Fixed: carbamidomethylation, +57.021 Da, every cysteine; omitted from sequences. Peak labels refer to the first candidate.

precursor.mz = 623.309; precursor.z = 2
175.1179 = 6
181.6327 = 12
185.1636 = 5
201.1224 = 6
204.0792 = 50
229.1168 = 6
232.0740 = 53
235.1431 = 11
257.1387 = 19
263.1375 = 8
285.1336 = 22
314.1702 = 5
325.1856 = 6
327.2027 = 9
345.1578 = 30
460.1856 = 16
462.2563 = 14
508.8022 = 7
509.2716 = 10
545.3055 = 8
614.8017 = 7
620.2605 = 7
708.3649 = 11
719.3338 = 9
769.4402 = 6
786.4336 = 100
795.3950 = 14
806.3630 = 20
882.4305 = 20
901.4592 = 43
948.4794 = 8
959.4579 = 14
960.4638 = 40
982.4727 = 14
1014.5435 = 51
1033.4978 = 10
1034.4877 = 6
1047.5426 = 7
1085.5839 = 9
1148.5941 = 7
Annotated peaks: 462.2563 = y4 | 786.4336 = y7 | 901.4592 = y8 | 1014.5435 = y9 | 1085.5839 = y10 | 232.0740 = b2 | 345.1578 = b3 | 460.1856 = b4 | 204.0792 = a2 | 614.8017 = precursor-NH3(2+) | 201.1224 = internal LS | 229.1168 = internal LD | 325.1856 = internal PNL
Leading candidate: CALDPNLSVEK [very high]
Modified residues: only the fixed ones
Formula: C52H88N14O19S
Calculated mass: 1244.6071 Da
Source protein: Probable oxidoreductase ENV9 (ENV9, Q08651)
Location: 277-287
Taxon: Saccharomyces cerevisiae
Order not shown by the fragments: P5-L7, S8-K11

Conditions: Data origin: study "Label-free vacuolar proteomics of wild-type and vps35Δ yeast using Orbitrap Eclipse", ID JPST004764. Source species: Saccharomyces cerevisiae. The digesting enzyme was trypsin. Tandem mass spectra were obtained on Orbitrap Eclipse by means of HCD fragmentation.